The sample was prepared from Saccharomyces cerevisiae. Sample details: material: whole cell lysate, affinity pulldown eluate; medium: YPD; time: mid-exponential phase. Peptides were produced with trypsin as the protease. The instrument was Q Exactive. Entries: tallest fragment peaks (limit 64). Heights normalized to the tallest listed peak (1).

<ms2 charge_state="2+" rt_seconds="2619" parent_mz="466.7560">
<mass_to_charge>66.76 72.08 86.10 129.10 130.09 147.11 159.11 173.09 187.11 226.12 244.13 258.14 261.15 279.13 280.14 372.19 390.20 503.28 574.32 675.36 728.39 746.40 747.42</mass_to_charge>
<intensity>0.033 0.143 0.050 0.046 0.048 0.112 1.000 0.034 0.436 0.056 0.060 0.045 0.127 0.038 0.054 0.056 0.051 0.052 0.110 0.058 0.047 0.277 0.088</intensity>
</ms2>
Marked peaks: Imm-V 72.08; Imm-L/I 86.10; y(1)-H2O 129.10; y(1)-NH3 130.09; y(1) 147.11; a(2) 159.11; int. AT 173.09; b(2) 187.11; y(2)-NH3 244.13; b(3) 258.14; y(2) 261.15; y(3)-H2O 372.19; y(3) 390.20; y(4) 503.28; y(5) 574.32; y(6) 675.36; y(7)-H2O 728.39; y(7) 746.40
Possible sequences:
1. SVATAIENK 99%
Chemical formula: C39H69N11O15
Theoretical neutral mass: 931.4975 Da
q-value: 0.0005
Taxon: Saccharomyces cerevisiae
Neutral mass: 931.497 Da
Order not fixed by the main ion series: S1-V2